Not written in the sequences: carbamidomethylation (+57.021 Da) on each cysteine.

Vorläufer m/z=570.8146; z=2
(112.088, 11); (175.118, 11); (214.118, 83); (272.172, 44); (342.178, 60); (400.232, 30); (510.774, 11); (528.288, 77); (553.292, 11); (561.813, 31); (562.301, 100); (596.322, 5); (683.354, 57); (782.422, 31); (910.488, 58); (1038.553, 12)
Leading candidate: AQQVTGRQPR (90%)
Elemental formula: C46H81N19O15
Error: -1.1 ppm
Matched intensity: 49%
Bonds covered: 4 of 9
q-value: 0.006
Protein: Uridylate kinase (pyrH, A0A1Q9QWX1)
Residues: 2-11
Observed mass: 1139.615 Da
Residues whose order the peaks leave open: A1-T5, G6-R7
Assignments: 562.301 prec-NH3++; 528.288 b5; 272.172 y2; 561.813 prec-H2O++; 400.232 y3; 175.118 y1; 112.088 immonium R-NH3; 596.322 y5-NH3

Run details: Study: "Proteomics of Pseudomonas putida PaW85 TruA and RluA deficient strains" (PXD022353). Organism of origin: Pseudomonas putida KT2440. Experimental condition: strain: PaW85 (KT2440 isogenic); material: whole cells; genotype: truA deletion; medium: M9 glucose + casamino acids; time: mid-log phase. The protease used was trypsin. The experiment used LTQ Orbitrap XL as its mass spectrometer.